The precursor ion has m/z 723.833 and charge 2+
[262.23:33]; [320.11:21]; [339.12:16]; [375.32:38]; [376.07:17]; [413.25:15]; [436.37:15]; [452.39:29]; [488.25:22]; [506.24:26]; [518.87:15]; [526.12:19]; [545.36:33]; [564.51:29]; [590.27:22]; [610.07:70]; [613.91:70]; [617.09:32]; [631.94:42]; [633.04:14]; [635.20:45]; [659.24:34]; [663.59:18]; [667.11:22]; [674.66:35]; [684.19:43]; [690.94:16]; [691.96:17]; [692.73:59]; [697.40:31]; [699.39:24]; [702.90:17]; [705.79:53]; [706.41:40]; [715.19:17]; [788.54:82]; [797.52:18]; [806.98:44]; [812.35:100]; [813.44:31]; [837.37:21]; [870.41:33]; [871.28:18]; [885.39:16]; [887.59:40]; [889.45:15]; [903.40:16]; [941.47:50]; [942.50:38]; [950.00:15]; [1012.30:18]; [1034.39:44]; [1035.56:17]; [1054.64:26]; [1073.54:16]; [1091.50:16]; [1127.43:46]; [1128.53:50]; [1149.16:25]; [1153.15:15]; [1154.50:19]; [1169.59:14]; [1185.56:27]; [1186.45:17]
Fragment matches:
320.11,b3+
488.25,b4-H2O+
506.24,b4+
610.07,y6+
613.91,y11++
635.20,b5+
812.35,y8+
813.44,y8+ M+1
837.37,b7+
941.47,y9+
942.50,y9+ M+1
1034.39,b10-H2O+
1035.56,b10-H2O+ M+1
1127.43,y10+
Likeliest peptide: GYVWESDGTGTFK
Assignment confidence: very high, 99%
Alternatives: none found
Mods: none
Calculated monoisotopic mass: 1445.6463 Da
Matched intensity: 31%
Cleavages seen: 5 of 12
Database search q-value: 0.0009
Source protein: Heat shock protein, mitochondrial, putative (Tb11.02.0250, Q386P5)
Protein positions: 267-279
Measured neutral mass: 1445.651 Da

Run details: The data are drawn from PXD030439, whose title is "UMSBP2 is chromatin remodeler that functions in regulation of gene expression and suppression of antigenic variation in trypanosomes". The sample was sourced from Trypanosoma brucei. The study examines whether the Trypanosoma brucei zinc-finger protein UMSBP2 acts as a chromatin remodeler. Proteins binding UMSBP2 were captured from cell lysate on an affinity column carrying UMSBP2, eluted with high salt, separated by SDS-PAGE, and gel bands were identified by LC-MS/MS. Cell lysate passed over TbUMSBP2 affinity column; high-salt eluates separated by SDS-PAGE, bands excised and trypsin-digested; peptides analysed by LC-MS/MS on LTQ Orbitrap. Experimental condition: material: cell lysate; treatment: affinity pull-down with TbUMSBP2 bait; extract: high-salt eluate, SDS-PAGE gel band, tryptic digest. The protein sample was treated with trypsin for digestion. The peptide ions were fragmented by CID; the mass spectrometer was LTQ Orbitrap. MS2 resolution: low (0.5 m/z tolerance).